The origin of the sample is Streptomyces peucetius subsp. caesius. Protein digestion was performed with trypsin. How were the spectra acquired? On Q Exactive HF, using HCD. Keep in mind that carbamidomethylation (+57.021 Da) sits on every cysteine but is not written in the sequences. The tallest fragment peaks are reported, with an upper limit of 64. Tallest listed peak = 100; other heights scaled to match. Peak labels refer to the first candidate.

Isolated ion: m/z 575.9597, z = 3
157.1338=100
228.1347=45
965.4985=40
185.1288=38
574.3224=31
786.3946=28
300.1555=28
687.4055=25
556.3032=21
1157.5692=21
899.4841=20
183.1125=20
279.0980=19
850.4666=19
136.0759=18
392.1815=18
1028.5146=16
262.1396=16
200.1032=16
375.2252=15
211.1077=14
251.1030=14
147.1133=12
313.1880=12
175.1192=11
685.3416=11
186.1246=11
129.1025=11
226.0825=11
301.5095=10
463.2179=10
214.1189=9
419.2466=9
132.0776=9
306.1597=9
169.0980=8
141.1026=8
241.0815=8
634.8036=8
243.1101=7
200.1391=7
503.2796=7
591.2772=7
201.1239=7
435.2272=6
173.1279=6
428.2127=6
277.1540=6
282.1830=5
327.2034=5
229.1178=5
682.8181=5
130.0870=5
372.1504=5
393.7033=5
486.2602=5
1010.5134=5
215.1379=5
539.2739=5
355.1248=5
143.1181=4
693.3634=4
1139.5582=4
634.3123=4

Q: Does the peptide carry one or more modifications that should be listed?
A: Negative.

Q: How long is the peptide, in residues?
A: Number of residues: 14.

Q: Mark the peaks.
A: 175.1192 (y1 +R), 306.1597 (y2 +M), 419.2466 (y3 +L), 556.3032 (y4 +H), 685.3416 (y5 +E), 786.3946 (y6 +T), 393.7033 (y6^2), 899.4841 (y7 +L), 1028.5146 (y8 +E), 1157.5692 (y9 +E), 228.1347 (b2 +LN), 327.2034 (b3 +V), 539.2739 (y4-NH3), 1010.5134 (y8-H2O), 1139.5582 (y9-H2O), 634.3123 (y10-H2O^2), 634.8036 (y10-NH3^2), 211.1077 (b2-NH3), 200.1391 (a2), 372.1504 (internal-NQE)

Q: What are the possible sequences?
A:
* LNVNQEELTEHLMR, 99%

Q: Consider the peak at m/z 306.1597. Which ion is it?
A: Peak m/z 306.1597 -> y2: the last 2 residues (MR), charge 1+.

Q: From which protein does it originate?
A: Trigger factor (tig, A0ABY6I559), residues 367 to 380.

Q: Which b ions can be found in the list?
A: b2 and b3.

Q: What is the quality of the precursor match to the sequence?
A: Calculated m/z: 575.9578; error: +3.3 ppm.